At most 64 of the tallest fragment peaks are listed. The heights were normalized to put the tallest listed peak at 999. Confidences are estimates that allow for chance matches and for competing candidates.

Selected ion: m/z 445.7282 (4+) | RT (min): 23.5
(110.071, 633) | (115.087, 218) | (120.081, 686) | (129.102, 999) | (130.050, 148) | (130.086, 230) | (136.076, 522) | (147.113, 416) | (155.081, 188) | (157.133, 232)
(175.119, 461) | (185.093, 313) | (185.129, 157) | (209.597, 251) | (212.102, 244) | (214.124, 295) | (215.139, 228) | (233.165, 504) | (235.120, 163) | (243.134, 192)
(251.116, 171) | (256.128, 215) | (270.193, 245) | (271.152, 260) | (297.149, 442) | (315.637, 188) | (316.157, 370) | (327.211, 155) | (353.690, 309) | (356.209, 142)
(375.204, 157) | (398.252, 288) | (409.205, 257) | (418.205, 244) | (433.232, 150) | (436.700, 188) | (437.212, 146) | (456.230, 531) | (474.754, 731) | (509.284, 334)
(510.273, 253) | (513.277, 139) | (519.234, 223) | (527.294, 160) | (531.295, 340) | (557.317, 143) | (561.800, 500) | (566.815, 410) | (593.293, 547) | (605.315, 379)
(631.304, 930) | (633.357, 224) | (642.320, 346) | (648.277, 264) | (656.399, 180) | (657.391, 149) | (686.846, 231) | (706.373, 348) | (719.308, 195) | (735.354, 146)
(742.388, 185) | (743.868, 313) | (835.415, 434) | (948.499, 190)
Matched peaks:
* 175.119 = y1 +R
* 456.230 = y4 +GHS
* 593.293 = y5 +H
* 297.149 = y5^2
* 706.373 = y6 +L
* 353.690 = y6^2
* 835.415 = y7 +E
* 948.499 = y8 +L
* 474.754 = y8^2
* 531.295 = y9^2 +L
* 566.815 = y10^2 +A
* 271.152 = b2 +RN
* 209.597 = b3^2 +M[Oxidation]
* 519.234 = b4 +T
* 648.277 = b5 +E
* 719.308 = b6 +A
* 409.205 = y7-H2O^2
* 251.116 = b4-H2O^2
* 315.637 = b5-H2O^2
* 437.212 = internal ELHG
* 110.071 = imm. H
Sequences that fit:
#1 RNM[Oxidation]TEALLELHGHSR (prob. 99%)
Modified residues: oxidation on M3 | Elemental formula: C73H122N26O24S | Precursor mass error: -0.5 ppm | Backbone bonds with an ion: 11 of 14 | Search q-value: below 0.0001 | Precursor neutral mass: 1778.884 Da

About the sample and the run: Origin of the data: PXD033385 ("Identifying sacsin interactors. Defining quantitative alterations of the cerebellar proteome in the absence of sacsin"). The study's record names Homo sapiens and Mus musculus. Conditions of this sample: strain: C57BL/6; material: cerebellum; genotype: wild type; extract: whole tissue lysate (8 M urea); method: Orbitrap Exploris 480. The peptides result from digestion with trypsin. Fragmented by HCD.